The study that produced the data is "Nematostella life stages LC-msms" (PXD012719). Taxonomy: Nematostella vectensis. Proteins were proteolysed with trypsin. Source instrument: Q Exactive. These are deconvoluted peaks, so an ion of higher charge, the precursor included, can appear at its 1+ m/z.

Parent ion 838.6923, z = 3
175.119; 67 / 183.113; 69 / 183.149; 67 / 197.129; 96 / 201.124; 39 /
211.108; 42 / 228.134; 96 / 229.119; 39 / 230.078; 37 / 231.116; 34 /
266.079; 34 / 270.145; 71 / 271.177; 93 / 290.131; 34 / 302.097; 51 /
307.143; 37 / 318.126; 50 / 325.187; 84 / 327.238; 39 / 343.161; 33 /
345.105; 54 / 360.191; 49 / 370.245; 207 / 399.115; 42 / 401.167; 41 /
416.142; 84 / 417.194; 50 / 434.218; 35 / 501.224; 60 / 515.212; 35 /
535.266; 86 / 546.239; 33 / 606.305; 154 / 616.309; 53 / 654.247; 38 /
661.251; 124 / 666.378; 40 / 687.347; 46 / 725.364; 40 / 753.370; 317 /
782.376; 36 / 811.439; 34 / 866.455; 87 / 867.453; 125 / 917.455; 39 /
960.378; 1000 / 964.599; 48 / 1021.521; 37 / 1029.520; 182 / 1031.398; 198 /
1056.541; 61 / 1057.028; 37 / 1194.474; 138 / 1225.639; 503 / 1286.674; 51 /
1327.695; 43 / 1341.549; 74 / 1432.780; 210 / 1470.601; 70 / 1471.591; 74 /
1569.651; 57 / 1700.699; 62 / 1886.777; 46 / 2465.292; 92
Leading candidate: INDDAVWMVEFYAP[+15.9949]WC[+57.0215]GHC[+57.0215]K
Match probability: 75%
Runners-up: INDDAVWMVEFYAPW[+15.9949]C[+57.0215]GHC[+57.0215]K 10%; none of these 15%
Protein match: protein disulfide-isomerase (NEMVEDRAFT_v1g117546, A7SGL1); Location: 27-46; Neutral mass: 2513.055 Da
Matched peaks (best match): 211.11 is b2-NH3; 228.13 is b2; 302.10 is internal DDA; 307.14 is y2; 343.16 is b3; 345.11 is internal NDD; 401.17 is internal DDAV; 416.14 is internal NDDA; 417.19 is internal VWM; 501.22 is y4; 546.24 is internal WMVE; 654.25 is internal P[+15.9949]WC[+57.0215]GH; 661.25 is y5; 960.38 is y7; 1194.47 is y9; 1341.55 is y10; 1470.60 is y11; 1569.65 is y12; 1700.70 is y13; 1886.78 is y14